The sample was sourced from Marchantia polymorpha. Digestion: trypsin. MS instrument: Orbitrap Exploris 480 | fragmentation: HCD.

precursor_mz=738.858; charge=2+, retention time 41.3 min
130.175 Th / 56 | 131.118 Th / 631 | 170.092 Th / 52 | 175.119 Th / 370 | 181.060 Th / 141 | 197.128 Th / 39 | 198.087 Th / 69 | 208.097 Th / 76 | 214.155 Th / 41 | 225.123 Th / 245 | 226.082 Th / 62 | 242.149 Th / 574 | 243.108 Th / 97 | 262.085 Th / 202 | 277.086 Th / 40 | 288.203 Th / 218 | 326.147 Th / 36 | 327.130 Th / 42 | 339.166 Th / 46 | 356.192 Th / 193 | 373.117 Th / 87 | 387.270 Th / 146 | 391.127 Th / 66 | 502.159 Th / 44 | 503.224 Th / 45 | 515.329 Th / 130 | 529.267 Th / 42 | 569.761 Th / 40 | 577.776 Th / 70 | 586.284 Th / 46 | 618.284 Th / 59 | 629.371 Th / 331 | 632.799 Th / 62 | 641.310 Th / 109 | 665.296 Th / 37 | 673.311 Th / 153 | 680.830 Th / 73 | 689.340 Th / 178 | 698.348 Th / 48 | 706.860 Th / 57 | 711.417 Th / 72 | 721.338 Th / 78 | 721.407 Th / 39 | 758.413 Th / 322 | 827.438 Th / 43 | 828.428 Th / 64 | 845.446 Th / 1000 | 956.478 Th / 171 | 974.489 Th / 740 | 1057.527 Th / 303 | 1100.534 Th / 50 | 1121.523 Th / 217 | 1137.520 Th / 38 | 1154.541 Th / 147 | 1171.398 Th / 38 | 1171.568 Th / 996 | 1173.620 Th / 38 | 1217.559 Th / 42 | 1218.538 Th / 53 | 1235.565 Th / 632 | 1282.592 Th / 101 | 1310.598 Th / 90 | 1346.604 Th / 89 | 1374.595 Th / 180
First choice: LQNM[+15.9949]ESENQVLR
Match confidence: 0.99
Could also be: nothing close
Backbone bonds with an ion: 10 of 11; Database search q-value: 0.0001; Source protein: Uncharacterized protein (AXG93_4225s1010, A0A176WRP2); Residues: 1568-1579; Taxon: Marchantia polymorpha; Residues the ladder does not order: L1-Q2
Explained peaks:
y1: 175.119
a2: 214.155
b2-NH3: 225.123
b2: 242.149
internal-QN: 243.108
internal-NM[+15.9949]: 262.085
internal-M[+15.9949]E: 277.086
y2: 288.203
b3-NH3: 339.166
b3: 356.192
internal-NM[+15.9949]E-H2O: 373.117
y3: 387.270
internal-NM[+15.9949]E: 391.127
b4: 503.224
y4: 515.329
y10-CH4SO²⁺: 586.284
y10²⁺: 618.284
y5: 629.371
y11-H2O²⁺: 673.311
p-CH4SO²⁺: 706.860
y6: 758.413
y7-H2O: 827.438
y7: 845.446
y8-H2O: 956.478
y8: 974.489
y9-CH4SO: 1057.527
y9: 1121.523
y10-CH4SO: 1171.568
y10-H2O: 1217.559
y10-NH3: 1218.538
y10: 1235.565
y11-NH3: 1346.604